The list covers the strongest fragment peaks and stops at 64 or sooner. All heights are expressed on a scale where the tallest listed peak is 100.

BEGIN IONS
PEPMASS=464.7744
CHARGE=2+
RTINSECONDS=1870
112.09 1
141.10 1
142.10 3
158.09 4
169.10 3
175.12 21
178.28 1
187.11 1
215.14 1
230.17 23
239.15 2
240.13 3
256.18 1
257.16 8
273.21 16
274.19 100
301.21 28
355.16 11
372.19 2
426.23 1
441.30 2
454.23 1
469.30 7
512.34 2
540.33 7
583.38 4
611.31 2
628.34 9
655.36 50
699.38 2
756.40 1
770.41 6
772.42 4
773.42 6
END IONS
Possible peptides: none found

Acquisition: The study covers Canis lupus familiaris and Angiostrongylus vasorum. Sample conditions: material: serum; health: healthy; tmt channels: Angiostrongylus vasorum ESP-treated and PBS control, 5 dogs each; extract: post-polymer N-terminal peptides (TAILS). Cleaved with trypsin. Spectra were recorded on Orbitrap Fusion Lumos using HCD fragmentation.